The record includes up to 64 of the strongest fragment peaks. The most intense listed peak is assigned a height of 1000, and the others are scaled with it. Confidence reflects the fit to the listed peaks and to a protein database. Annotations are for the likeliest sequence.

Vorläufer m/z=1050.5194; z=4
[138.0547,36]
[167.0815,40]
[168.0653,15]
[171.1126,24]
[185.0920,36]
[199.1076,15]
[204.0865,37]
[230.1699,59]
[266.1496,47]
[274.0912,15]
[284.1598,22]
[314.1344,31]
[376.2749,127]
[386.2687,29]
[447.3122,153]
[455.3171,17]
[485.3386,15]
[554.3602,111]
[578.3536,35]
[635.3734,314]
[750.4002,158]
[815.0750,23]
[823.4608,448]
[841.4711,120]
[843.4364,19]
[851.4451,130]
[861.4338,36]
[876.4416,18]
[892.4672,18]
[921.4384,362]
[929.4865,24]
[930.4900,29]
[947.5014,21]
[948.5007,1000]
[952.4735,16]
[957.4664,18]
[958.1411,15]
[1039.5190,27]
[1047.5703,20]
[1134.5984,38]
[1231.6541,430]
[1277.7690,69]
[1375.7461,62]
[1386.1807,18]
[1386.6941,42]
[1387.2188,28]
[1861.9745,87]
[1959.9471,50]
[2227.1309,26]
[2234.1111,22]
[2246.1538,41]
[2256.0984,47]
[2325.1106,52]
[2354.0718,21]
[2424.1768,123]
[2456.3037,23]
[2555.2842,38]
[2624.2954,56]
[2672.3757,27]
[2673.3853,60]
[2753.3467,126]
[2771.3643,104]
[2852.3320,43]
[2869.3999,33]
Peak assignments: y1 +K(+229.16) = 376.27; y2 +A = 447.31; y3 +M = 578.35; y4 +G = 635.37; y5 +N(+0.98) = 750.40; y6 +T = 851.45; y7 +P = 948.50; y8 +V = 1047.57; y9 +S = 1134.60; y10 +P = 1231.65; b1 +(+229.16)-R = 386.27; b2 +V = 485.34; b6 = 921.44; b8 +PK(+229.16) = 1375.75; b17 = 2354.07; y7-H2O = 930.49; b3-H3PO4 = 554.36; b6-H3PO4 = 823.46; b8-H3PO4 = 1277.77; b14-H3PO4 = 1959.95; b17-H3PO4 = 2256.10; b20-H3PO4 = 2555.28; b22-H3PO4 = 2771.36; b22-H3PO4++ = 1386.18; internal SP-H2O = 167.08; internal PT-CO = 171.11; internal SP = 185.09; internal PT = 199.11; internal VPS-H2O = 266.15; internal VPS = 284.16; internal PTN(+0.98) = 314.13; internal PK(+229.16) = 455.32; cleaved tag = 230.17; b22-H3PO4++ isotope = 1386.69
Assignment: (+229.16)-RVS(+79.97)GPDPK(+229.16)PGS(+79.97)NC(+57.02)SPAQSVLSEVPSVPTN(+0.98)GMAK(+229.16) (0.90)
Mods: a TMT 6/10/11-plex tag on the N-terminus, phosphorylation on S3, a TMT 6/10/11-plex tag on K8, phosphorylation on S11, carbamidomethylation on C13, deamidation on N29 and a TMT 6/10/11-plex tag on K33
Monoisotopic mass: 4198.0449 Da
Precursor error: +0.8 ppm
Intensity explained: 77%
Organism: Homo sapiens
Stretches of unproven order: S3-D6, P7-K8, P9-Q17, S18-V23

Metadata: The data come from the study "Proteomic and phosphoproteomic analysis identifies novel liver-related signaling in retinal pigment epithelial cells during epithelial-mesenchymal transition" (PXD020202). The specimen is from Homo sapiens. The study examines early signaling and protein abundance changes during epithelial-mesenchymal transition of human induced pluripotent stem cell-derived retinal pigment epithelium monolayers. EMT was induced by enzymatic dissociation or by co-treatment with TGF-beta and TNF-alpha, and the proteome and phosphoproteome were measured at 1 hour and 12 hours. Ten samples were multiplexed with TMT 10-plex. Conditions of this sample: strain: hiPSC-derived retinal pigment epithelium (from IMR-90 fibroblast iPSCs); material: cells. Protease: trypsin. Measurements were performed with Q Exactive as the instrument. Where isotope peaks gave a fragment's charge, it was converted to its singly charged m/z.